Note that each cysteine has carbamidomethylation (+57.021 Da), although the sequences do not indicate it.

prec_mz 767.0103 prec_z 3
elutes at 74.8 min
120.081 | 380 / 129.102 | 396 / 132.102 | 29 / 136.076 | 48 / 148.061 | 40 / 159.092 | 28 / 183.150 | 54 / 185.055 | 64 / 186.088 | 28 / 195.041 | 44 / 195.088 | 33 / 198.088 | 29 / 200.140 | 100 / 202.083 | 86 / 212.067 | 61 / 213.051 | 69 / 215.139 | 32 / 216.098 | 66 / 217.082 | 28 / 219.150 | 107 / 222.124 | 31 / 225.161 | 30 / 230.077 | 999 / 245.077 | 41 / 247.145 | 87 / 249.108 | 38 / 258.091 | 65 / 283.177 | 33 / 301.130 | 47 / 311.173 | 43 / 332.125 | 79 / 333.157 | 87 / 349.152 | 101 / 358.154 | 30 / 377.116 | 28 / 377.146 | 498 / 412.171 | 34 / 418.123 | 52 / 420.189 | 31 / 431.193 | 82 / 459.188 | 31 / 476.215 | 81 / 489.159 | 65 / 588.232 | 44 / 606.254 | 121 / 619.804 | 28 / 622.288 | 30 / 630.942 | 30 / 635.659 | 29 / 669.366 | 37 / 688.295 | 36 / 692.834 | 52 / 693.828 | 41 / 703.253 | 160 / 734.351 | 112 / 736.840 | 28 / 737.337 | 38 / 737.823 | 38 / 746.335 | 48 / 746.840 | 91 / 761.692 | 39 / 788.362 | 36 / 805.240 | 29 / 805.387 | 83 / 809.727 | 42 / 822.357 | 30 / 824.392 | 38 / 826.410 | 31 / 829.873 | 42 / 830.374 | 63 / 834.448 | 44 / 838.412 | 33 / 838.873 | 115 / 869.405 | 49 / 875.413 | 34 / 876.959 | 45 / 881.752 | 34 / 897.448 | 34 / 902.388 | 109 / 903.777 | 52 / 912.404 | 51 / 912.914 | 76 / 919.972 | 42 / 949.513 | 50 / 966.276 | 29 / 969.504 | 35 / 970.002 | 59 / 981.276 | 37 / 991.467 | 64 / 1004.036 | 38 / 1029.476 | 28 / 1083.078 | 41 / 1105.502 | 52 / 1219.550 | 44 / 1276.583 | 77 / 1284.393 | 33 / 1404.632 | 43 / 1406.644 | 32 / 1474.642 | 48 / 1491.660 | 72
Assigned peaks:
148.061	y1 +E
249.108	y2 +T
412.171	y3 +Y
606.254	y5 +GH
734.351	y6 +K
805.387	y7 +A
991.467	y8 +W
1105.502	y9 +N
1219.550	y10 +N
1276.583	y11 +G
1404.632	y13 +GA
1491.660	y14 +S
746.335	y14^2
838.873	y16^2 +GQ
912.404	y17^2 +F
230.077	b2 +DN
377.146	b3 +F
476.215	b4 +V
788.362	y7-NH3
1474.642	y14-NH3
737.337	y14-H2O^2
737.823	y14-NH3^2
829.873	y16-H2O^2
212.067	b2-H2O
213.051	b2-NH3
459.188	b4-NH3
202.083	a2
349.152	a3
186.088	int GQ
195.088	int GH
198.088	int QS-H2O
200.140	int AK
216.098	int QS
219.150	int FV-CO
247.145	int FV
301.130	int NW
333.157	int FGQ
358.154	int GHY
420.189	int FGQS
120.081	imm. F
136.076	imm. Y
159.092	imm. W
830.374	y16-H2O^2 iso1
912.914	y17^2 iso1
Proposed sequence: DNFVFGQSGAGNNWAKGHYTE
Conf.: very high
Modifications: none
Elemental formula: C102H139N29O33
Monoisotopic mass: 2298.0090 Da
Bonds covered: 16 of 20
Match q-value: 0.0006
Precursor neutral mass: 2298.009 Da
Peptide ends: one end was not made by the enzyme
Order taken from the database: D1-N2, G6-Q7, G9-A10, G17-H18

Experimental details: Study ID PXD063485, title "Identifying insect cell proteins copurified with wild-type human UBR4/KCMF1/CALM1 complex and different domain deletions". The sample was sourced from Trichoplusia ni. Conditions of this sample: strain: High Five cells; material: purified recombinant human UBR4/KCMF1/CALM1 complex with copurified insect proteins; extract: HisTrap affinity and size-exclusion purification. Enzyme used for proteolysis: Asp-N. Spectra were acquired by HCD fragmentation; the instrument was Orbitrap Exploris 480.